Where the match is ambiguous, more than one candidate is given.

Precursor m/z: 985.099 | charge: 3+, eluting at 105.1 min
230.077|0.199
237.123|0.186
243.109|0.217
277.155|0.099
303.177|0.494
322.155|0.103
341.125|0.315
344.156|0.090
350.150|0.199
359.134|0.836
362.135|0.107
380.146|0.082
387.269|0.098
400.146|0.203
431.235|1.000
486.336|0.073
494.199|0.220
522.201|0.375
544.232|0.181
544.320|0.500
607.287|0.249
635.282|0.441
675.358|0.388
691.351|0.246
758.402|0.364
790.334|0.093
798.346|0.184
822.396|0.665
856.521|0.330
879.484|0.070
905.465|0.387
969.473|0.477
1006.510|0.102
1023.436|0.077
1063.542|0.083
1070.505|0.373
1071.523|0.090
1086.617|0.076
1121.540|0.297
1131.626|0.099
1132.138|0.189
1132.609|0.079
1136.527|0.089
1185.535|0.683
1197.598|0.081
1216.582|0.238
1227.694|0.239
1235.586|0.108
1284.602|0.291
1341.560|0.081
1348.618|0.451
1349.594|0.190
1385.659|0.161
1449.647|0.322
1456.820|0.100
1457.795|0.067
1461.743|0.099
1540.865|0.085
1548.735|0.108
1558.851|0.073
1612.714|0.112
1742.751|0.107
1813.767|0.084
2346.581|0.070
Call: GDWYLYNQTAEYTYDTFM(+15.99)MIQQR
Confidence: 0.65
Competing matches: GDWYLYNQTAEYTYDTFMM(+15.99)IQQR (0.35)
The fragments leave the site open.
Protein match: TRAP dicarboxylate transporter-DctP subunit (Pden_1563, A1B2B9)
Species: Paracoccus denitrificans
Assigned peaks (best match): 243.109: internal NQ | 277.155: internal YL | 303.177: y2 | 322.155: internal WY-CO | 341.125: b3-H2O | 344.156: internal NQT | 350.150: internal WY | 359.134: b3 | 362.135: internal TYD-H2O | 380.146: internal TYD | 431.235: y3 | 494.199: a4 | 522.201: b4 | 544.320: y4 | 607.287: a5 | 635.282: b5 | 675.358: y5 | 798.346: b6 | 822.396: y6 | 905.465: y7-CH4SO | 969.473: y7 | 1006.510: y8-CH4SO | 1070.505: y8 | 1121.540: y9-CH4SO | 1185.535: y9 | 1284.602: y10-CH4SO | 1341.560: b11 | 1449.647: y11 | 1612.714: y12

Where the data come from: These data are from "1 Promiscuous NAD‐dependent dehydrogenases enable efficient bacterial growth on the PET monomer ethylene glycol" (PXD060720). The sample originates from Paracoccus denitrificans SD1. Experimental condition: material: cells. The digest was prepared with trypsin. Which instrument and fragmentation? Orbitrap Exploris 480 and HCD.